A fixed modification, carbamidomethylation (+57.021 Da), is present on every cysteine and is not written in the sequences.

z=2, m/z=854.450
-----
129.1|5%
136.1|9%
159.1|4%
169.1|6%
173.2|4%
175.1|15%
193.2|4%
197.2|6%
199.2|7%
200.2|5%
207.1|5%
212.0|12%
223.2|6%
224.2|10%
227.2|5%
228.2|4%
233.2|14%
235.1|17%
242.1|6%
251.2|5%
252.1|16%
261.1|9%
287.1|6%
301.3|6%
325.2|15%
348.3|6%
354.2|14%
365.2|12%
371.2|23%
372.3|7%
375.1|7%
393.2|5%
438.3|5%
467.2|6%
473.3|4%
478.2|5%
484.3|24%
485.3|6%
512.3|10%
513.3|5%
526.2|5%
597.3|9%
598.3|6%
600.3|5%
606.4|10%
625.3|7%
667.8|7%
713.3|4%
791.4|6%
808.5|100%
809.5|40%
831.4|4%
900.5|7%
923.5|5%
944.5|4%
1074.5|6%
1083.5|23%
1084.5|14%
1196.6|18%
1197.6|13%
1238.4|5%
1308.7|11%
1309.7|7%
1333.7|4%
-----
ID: FINHLCDPNIIPVR - firm
Backbone bonds with an ion: 10 of 13
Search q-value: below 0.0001
Protein: Histone-lysine N-methyltransferase EHMT2 (EHMT2, Q96KQ7)
Taxon: Homo sapiens
Neutral mass: 1706.885 Da
Order not shown by the fragments: F1-I2, P8-N9, P12-V13
Peak assignments:
ion	m/z
y1	175.1
a2	233.2
b2	261.1
y3-NH3	354.2
y3	371.2
y3 isotope	372.3
b3	375.1
y4-NH3	467.2
y4	484.3
y4 isotope	485.3
b4	512.3
y5	597.3
b5	625.3
y7-NH3	791.4
y7	808.5
y7 isotope	809.5
b7	900.5
y8	923.5
y9	1083.5
y9 isotope	1084.5
y10	1196.6
y10 isotope	1197.6
y11	1333.7

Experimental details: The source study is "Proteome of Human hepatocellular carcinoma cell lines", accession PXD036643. Sample from Homo sapiens. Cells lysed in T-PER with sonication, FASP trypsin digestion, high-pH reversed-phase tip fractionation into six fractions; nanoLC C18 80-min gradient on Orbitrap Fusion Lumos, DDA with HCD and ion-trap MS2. The sample: run type: fraction series; strain: HCCLM3; material: cultured cells; health: hepatocellular carcinoma; medium: DMEM with 10% fetal bovine serum; extract: whole-cell lysate tryptic peptides, high-pH reversed-phase fractionated; fraction: 1. Digestion enzyme: trypsin. Ion dissociation was performed by HCD. MS2 resolution: low (0.5 m/z tolerance).